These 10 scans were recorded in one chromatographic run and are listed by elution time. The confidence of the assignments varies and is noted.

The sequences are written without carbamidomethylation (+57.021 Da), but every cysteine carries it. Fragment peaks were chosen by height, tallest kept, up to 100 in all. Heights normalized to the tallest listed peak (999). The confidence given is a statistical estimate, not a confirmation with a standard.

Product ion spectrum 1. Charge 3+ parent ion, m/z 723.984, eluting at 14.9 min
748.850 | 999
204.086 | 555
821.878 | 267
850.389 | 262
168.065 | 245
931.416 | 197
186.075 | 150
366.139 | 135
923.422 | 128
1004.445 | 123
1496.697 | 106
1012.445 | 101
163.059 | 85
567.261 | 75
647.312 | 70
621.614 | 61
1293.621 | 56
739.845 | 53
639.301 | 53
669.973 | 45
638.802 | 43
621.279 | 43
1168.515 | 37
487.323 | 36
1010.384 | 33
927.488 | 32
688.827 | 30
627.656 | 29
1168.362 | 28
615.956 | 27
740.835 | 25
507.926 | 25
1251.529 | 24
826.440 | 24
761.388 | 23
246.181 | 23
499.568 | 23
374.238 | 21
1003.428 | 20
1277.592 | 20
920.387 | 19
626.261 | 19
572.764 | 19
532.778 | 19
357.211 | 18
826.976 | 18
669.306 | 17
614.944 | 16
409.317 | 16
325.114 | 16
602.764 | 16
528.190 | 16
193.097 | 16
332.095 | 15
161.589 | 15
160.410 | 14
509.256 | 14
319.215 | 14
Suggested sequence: DN[+876.3223]HTHSDIQVK, high
Matched peaks: Y1++ 748.850; HexNAc oxonium 204.086; Y1+Fuc++ 821.878; Y2++ 850.389; HexNAc-2H2O oxonium 168.065; Y3++ 931.416; HexNAc-H2O oxonium 186.075; HexHexNAc oxonium 366.139; Y2+Fuc++ 923.422; Y1 1496.697; Y4++ 1012.445; Y2+++ 567.261; Y0++ 647.312; Y3+++ isotope 621.614; Y0 1293.621; Y3+++ 621.279; y(4) 487.323; y(8) 927.488; y(7) 826.440; y(2) 246.181; Y1+++ 499.568; y(3) 374.238; b(8) 920.387; y(9)++ 532.778; y(3)-NH3 357.211; Hex2HexNAc oxonium 528.190

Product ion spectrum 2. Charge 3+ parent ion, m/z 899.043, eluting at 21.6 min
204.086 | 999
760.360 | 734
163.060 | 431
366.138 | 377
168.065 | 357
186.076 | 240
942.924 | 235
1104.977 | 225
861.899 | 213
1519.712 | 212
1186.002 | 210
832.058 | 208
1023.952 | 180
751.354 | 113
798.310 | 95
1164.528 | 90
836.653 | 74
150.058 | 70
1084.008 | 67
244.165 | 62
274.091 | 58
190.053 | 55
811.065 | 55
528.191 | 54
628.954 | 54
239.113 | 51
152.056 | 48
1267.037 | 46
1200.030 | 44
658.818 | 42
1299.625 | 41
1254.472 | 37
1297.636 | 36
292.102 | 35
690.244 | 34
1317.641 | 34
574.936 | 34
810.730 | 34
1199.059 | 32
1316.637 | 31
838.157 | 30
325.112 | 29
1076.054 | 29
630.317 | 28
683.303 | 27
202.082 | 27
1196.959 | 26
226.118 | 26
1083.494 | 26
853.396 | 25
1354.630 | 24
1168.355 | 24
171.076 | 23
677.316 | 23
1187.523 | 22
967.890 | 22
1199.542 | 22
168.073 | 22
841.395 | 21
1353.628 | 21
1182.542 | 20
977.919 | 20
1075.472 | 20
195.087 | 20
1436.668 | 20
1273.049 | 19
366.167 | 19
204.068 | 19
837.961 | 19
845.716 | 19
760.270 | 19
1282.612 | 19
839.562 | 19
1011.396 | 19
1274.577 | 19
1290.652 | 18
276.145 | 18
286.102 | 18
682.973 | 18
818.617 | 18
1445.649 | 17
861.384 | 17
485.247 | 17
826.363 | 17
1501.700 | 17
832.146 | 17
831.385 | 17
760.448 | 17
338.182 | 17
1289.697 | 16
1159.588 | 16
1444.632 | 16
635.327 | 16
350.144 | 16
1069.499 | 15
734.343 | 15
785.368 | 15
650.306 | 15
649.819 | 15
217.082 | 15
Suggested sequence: HTVFWNSSNPK with an N-glycan of about 1378 Da, composition not settled, high
Matched peaks: HexNAc oxonium 204.086; Y1++ 760.360; HexHexNAc oxonium 366.138; HexNAc-2H2O oxonium 168.065; HexNAc-H2O oxonium 186.076; Y3++ 942.924; Y5++ 1104.977; Y2++ 861.899; Y1 1519.712; Y4++ 1023.952; y(2) 244.165; Hex2HexNAc oxonium 528.191; Y3+++ 628.954; b(2) 239.113; Y0++ 658.818; Y0 isotope 1317.641; Y2+++ 574.936; Y0 1316.637; Y4+++ isotope 683.303; NS internal 202.082; Y4+++ 682.973; b(4) 485.247; b(3) 338.182; b(6) 785.368

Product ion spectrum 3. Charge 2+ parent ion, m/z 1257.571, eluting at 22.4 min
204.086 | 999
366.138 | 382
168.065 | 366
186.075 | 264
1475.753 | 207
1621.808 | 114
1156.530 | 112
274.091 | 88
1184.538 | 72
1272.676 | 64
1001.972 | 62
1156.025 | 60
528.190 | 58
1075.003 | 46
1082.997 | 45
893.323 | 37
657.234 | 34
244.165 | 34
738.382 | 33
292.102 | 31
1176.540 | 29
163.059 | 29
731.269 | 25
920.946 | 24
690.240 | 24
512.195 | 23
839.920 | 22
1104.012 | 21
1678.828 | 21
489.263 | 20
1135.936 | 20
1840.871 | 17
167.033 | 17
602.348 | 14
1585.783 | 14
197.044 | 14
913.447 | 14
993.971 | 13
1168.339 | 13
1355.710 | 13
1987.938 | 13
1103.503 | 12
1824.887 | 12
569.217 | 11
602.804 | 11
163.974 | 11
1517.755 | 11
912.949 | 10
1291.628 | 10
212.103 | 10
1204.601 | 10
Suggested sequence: ALSPNSTISSAPK, glycosylated (about 1241 Da of glycan, composition uncertain), high
Matched peaks: HexNAc oxonium 204.086; HexHexNAc oxonium 366.138; HexNAc-2H2O oxonium 168.065; HexNAc-H2O oxonium 186.075; Y1 1475.753; Y1+Fuc 1621.808; Y0 1272.676; Y4++ 1001.972; Hex2HexNAc oxonium 528.190; Y5++ 1082.997; y(2) 244.165; Y1++ 738.382; Y3++ 920.946; HexHexNAcFuc oxonium 512.195; Y2++ 839.920; Y2 1678.828; y(5) 489.263; Y3 1840.871; y(6) 602.348; Y2+Fuc++ isotope 913.447; Y2+Fuc 1824.887; Y2+Fuc++ 912.949; PN internal 212.103

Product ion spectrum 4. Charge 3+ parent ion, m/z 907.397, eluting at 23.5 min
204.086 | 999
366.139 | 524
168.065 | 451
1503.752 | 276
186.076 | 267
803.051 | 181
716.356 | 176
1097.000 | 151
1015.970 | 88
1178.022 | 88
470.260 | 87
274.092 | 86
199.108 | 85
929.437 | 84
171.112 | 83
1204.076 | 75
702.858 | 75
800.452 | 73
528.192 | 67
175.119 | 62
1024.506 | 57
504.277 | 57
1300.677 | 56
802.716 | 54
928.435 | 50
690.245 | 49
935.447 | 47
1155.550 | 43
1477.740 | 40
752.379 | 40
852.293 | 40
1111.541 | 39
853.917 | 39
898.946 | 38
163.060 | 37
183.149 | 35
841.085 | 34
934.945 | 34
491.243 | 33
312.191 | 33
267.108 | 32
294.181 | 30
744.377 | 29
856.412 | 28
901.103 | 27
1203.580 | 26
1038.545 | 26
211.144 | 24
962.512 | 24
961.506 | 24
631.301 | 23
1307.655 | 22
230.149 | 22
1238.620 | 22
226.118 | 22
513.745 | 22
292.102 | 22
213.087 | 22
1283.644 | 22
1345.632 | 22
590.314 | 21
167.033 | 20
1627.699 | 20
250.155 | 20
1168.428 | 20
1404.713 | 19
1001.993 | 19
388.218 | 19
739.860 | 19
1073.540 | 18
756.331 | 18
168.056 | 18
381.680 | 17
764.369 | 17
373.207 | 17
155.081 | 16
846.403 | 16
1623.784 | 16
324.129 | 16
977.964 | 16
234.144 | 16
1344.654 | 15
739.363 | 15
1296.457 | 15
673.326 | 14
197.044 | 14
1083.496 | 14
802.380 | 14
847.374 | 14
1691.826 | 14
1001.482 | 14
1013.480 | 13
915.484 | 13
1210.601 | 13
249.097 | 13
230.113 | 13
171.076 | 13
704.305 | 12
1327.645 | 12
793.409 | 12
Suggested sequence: LNGTDPIVAADSK carrying about 1420 Da of N-glycan of unsettled composition, high
Matched peaks: HexNAc oxonium 204.086; HexHexNAc oxonium 366.139; HexNAc-2H2O oxonium 168.065; Y1 1503.752; HexNAc-H2O oxonium 186.076; Y5++ 1097.000; Y4++ 1015.970; VA internal 171.112; y(8) 800.452; Hex2HexNAc oxonium 528.192; Y0 1300.677; Y3++ isotope 935.447; Y1++ 752.379; Y2++ 853.917; PI-CO internal 183.149; Y3++ 934.945; y(5) 491.243; PI internal 211.144; DP internal 213.087; y(6) 590.314; y(11) 1073.540; y(2) 234.144; y(9) 915.484; b(8)-NH3 793.409

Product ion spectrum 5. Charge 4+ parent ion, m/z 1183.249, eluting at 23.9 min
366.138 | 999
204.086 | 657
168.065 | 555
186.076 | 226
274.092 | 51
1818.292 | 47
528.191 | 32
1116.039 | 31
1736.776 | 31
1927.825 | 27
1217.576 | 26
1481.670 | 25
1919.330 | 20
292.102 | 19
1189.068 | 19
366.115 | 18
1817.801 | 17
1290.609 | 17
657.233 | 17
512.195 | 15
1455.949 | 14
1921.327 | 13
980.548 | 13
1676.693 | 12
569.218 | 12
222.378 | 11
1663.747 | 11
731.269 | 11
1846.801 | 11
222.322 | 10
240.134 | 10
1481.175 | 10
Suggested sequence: none found

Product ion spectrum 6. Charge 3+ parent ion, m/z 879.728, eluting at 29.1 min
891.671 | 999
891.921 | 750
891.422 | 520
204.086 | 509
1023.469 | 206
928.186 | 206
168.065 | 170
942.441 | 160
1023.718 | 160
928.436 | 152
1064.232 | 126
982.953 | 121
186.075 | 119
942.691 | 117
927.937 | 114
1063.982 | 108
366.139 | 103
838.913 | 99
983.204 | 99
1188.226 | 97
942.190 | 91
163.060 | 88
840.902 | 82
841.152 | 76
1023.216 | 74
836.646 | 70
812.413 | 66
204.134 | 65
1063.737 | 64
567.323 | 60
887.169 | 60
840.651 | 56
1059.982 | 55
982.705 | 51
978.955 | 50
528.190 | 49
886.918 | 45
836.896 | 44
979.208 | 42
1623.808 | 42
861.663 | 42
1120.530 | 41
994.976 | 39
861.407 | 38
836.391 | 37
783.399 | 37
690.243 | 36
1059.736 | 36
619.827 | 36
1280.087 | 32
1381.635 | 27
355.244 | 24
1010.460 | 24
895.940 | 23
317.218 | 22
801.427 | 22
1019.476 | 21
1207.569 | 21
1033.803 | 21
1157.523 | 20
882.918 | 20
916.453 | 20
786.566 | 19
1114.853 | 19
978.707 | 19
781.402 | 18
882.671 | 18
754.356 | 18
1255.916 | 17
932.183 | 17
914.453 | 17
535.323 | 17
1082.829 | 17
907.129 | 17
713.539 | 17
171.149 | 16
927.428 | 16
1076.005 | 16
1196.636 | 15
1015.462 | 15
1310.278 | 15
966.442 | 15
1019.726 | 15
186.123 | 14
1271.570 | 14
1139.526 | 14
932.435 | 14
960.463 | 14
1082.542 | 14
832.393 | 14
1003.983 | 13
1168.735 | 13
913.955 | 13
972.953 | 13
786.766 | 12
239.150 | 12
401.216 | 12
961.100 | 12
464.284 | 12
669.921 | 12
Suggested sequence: unidentified

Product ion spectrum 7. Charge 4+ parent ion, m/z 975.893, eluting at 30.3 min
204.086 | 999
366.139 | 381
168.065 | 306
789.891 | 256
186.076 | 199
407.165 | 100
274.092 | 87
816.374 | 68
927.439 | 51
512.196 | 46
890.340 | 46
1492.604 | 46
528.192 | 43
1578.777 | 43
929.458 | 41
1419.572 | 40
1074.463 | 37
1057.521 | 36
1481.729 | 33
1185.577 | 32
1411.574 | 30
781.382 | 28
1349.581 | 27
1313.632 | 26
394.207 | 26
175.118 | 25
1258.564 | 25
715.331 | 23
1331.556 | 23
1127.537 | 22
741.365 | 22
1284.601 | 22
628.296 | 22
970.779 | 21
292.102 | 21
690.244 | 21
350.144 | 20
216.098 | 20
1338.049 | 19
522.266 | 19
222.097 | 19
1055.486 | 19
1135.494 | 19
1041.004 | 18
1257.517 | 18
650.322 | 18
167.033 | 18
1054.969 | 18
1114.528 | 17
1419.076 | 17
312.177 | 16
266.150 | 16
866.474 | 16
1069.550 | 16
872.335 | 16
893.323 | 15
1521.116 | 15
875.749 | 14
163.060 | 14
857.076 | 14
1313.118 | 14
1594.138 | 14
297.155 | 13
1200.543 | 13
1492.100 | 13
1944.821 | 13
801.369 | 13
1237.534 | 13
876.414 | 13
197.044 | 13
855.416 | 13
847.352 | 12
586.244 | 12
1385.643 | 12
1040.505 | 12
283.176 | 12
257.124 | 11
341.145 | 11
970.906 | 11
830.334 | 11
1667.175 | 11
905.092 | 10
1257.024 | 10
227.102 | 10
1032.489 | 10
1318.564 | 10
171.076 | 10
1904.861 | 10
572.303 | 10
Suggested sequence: unidentified

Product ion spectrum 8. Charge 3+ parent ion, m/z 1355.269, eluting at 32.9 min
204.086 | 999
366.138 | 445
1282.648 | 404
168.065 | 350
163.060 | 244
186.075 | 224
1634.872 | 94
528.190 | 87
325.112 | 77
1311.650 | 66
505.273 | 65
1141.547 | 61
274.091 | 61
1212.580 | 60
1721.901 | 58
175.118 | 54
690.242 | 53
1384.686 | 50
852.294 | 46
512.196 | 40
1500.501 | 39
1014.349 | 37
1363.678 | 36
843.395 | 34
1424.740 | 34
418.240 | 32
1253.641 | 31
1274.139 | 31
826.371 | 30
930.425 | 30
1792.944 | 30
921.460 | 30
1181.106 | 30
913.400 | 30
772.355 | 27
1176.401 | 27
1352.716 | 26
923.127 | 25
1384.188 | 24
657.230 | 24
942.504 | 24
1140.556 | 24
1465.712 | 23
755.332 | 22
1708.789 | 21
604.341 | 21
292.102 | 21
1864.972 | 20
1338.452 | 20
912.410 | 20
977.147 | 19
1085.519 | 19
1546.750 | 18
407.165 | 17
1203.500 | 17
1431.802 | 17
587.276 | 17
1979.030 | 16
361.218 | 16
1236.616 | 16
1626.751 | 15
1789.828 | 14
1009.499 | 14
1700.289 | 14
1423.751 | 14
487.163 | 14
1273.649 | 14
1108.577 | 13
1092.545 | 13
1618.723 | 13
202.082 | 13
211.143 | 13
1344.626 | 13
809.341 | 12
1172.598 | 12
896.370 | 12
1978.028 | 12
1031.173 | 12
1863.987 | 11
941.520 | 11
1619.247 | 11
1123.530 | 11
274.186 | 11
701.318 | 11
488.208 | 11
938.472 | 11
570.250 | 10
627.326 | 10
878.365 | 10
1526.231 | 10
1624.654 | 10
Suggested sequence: VTNSNANAASPLIVAGYNVSGSVR, glycosylated (about 1703 Da of glycan, composition uncertain), high
Matched peaks: HexNAc oxonium 204.086; HexHexNAc oxonium 366.138; Y1++ 1282.648; HexNAc-2H2O oxonium 168.065; HexNAc-H2O oxonium 186.075; Hex2HexNAc oxonium 528.190; y(5) 505.273; y(1) 175.118; Y2++ isotope 1384.686; b(9) 843.395; y(4) 418.240; b(13) 1253.641; b(9)-NH3 826.371; b(10) 930.425; Y0++ 1181.106; b(10)-NH3 913.400; b(8) 772.355; b(14) 1352.716; Y2+++ 923.127; Y2++ 1384.188; b(12) 1140.556; b(8)-NH3 755.332; y(6) 604.341; b(10)-H2O 912.410; Y3+++ 977.147; y(14) 1431.802; b(6) 587.276; y(3) 361.218; b(13)-NH3 1236.616; y(10) 1009.499; b(15) 1423.751; y(11) 1108.577; NS internal 202.082; PL internal 211.143; Y4+++ 1031.173; b(12)-NH3 1123.530; y(2) 274.186; b(7) 701.318; y(9) 938.472; b(6)-NH3 570.250

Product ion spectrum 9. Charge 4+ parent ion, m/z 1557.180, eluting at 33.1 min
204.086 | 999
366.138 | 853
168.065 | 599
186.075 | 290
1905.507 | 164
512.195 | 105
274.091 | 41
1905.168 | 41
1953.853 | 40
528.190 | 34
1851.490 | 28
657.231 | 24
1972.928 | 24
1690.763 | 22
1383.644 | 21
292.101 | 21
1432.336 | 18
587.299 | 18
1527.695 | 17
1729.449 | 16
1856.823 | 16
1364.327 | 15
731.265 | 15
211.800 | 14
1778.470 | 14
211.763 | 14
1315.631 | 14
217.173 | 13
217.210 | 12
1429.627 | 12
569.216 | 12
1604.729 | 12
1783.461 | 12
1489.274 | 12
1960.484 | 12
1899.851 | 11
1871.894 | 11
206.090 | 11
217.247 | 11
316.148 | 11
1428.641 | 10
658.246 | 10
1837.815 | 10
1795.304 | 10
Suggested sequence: no peptide assigned

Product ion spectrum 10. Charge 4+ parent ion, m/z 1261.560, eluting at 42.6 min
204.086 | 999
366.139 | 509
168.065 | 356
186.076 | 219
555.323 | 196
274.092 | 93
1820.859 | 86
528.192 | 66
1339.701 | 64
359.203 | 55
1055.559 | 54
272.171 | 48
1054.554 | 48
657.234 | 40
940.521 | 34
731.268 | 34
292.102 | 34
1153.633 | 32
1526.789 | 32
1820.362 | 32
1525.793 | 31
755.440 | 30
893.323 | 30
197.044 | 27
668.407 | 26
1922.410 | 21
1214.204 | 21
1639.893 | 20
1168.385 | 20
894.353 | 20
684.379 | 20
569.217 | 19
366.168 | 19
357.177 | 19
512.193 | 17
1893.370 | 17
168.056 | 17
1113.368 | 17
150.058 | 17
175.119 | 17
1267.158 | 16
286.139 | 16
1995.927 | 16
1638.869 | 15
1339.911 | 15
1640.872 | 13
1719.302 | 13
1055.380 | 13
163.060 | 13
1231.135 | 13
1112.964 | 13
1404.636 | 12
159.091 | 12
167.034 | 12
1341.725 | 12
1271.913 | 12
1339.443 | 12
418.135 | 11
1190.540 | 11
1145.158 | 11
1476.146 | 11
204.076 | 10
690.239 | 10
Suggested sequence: DAVAFTCEPEAQNTTYLWWVNGQSLPVSPR carrying about 1607 Da of N-glycan of unsettled composition, high
Matched peaks: HexNAc oxonium 204.086; HexHexNAc oxonium 366.139; HexNAc-2H2O oxonium 168.065; HexNAc-H2O oxonium 186.076; y(5) 555.323; Y1++ isotope 1820.859; Hex2HexNAc oxonium 528.192; y(12) 1339.701; y(3) 359.203; y(10) isotope 1055.559; y(2) 272.171; y(10) 1054.554; y(9) 940.521; y(11) 1153.633; y(13) isotope 1526.789; Y1++ 1820.362; y(13) 1525.793; y(7) 755.440; y(6) 668.407; b(4) 357.177; HexHexNAcFuc oxonium 512.193; Y1+Fuc++ 1893.370; y(1) 175.119; b(3) 286.139; y(14) 1638.869; immonium W 159.091

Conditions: Enzyme used for proteolysis: trypsin. Fragment ions were generated by HCD.